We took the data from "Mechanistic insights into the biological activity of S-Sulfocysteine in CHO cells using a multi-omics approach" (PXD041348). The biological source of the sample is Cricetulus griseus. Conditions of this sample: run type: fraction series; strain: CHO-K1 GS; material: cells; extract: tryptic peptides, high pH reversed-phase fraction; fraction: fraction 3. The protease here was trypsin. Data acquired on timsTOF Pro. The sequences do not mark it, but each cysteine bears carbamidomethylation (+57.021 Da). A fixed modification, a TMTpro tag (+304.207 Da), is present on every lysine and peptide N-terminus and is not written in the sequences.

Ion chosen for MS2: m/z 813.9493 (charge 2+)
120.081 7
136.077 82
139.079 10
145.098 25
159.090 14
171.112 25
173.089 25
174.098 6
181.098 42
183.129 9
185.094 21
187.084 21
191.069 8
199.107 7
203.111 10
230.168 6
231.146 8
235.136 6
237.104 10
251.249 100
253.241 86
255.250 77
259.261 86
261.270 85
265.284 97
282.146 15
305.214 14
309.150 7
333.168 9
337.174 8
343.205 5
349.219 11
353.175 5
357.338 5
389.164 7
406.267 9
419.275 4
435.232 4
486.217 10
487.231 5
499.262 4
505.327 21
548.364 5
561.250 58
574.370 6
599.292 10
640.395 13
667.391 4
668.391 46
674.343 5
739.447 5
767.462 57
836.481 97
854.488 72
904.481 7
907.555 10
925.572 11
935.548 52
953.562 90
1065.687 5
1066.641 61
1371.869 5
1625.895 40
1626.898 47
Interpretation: TVYVSVLPTTADG [99%]
Modifications: only the fixed ones
Monoisotopic mass: 1625.8837 Da
Precursor mass error: +0.2 ppm
Cleavages seen: 8 of 12
From protein: Isoleucine--tRNA ligase, cytoplasmic (Iars1, G3HP24)
Residues: 1250-1262
Protein's organism: Cricetulus griseus
Order not fixed by the main ion series: P8-A11, D12-G13
Explained peaks:
120.081 7 unassigned
136.077 82 imm. Y
139.079 10 unassigned
145.098 25 unassigned
159.090 14 unassigned
171.112 25 unassigned
173.089 25 unassigned
174.098 6 unassigned
181.098 42 unassigned
183.129 9 unassigned
185.094 21 unassigned
187.084 21 unassigned
191.069 8 y2
199.107 7 unassigned
203.111 10 unassigned
230.168 6 unassigned
231.146 8 unassigned
235.136 6 unassigned
237.104 10 unassigned
251.249 100 unassigned
253.241 86 unassigned
255.250 77 unassigned
259.261 86 unassigned
261.270 85 unassigned
265.284 97 unassigned
282.146 15 unassigned
305.214 14 intact tag
309.150 7 unassigned
333.168 9 unassigned
337.174 8 unassigned
343.205 5 unassigned
349.219 11 unassigned
353.175 5 unassigned
357.338 5 unassigned
389.164 7 int TTAD
406.267 9 b1
419.275 4 unassigned
435.232 4 unassigned
486.217 10 int PTTAD
487.231 5 unassigned
499.262 4 unassigned
505.327 21 b2
548.364 5 unassigned
561.250 58 y6
574.370 6 unassigned
599.292 10 unassigned
640.395 13 a3
667.391 4 unassigned
668.391 46 b3
674.343 5 y7
739.447 5 unassigned
767.462 57 b4
836.481 97 b5-H2O
854.488 72 b5
904.481 7 unassigned
907.555 10 unassigned
925.572 11 a6
935.548 52 b6-H2O
953.562 90 b6
1065.687 5 unassigned
1066.641 61 b7
1371.869 5 unassigned
1625.895 40 unassigned
1626.898 47 prec